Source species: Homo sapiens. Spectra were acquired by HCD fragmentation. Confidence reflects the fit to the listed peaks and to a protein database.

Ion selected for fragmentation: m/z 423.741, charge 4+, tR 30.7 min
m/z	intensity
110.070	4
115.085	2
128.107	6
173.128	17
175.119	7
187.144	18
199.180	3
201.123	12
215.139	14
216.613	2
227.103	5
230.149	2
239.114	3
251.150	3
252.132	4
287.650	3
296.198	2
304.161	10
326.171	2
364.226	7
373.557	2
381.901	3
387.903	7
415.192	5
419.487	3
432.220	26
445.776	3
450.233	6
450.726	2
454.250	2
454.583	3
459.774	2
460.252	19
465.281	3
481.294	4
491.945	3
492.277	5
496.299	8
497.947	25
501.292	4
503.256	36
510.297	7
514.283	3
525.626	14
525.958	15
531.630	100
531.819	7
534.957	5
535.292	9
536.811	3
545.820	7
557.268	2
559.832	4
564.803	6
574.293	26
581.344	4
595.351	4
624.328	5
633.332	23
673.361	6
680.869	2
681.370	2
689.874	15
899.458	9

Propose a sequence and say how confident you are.
  VTLLHTKPEVAAQER: firm

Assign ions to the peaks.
[(175.119, "y1"), (304.161, "y2"), (432.220, "y3"), (216.613, "y3 2+"), (503.256, "y4"), (252.132, "y4 2+"), (574.293, "y5"), (287.650, "y5 2+"), (673.361, "y6"), (899.458, "y8"), (450.233, "y8 2+"), (514.283, "y9 2+"), (564.803, "y10 2+"), (633.332, "y11 2+"), (689.874, "y12 2+"), (460.252, "y12 3+"), (497.947, "y13 3+"), (531.630, "y14 3+"), (201.123, "b2"), (445.776, "b8 2+"), (510.297, "b9 2+"), (559.832, "b10 2+"), (373.557, "b10 3+"), (595.351, "b11 2+"), (415.192, "y3-NH3"), (557.268, "y5-NH3"), (624.328, "y11-H2O 2+"), (680.869, "y12-H2O 2+"), (296.198, "b3-H2O"), (501.292, "b9-H2O 2+"), (173.128, "a2"), (419.487, "parent-NH3 4+"), (187.144, "int(TL-CO)"), (215.139, "int(TL)"), (227.103, "int(PE)"), (230.149, "int(TK)"), (239.114, "int(HT)"), (251.150, "int(LH)"), (326.171, "int(PEV)"), (465.281, "int(TLLH)"), (110.070, "imm(H)"), (681.370, "y12-H2O 2+ isotope")]

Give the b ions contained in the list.
b2, b8, b9, b10 and b11.

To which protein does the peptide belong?
Advillin (AVIL, O75366), residues 374 to 388.

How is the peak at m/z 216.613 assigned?
What appears at m/z 216.613 is y3 2+, namely the last 3 residues (QER), charge 2+.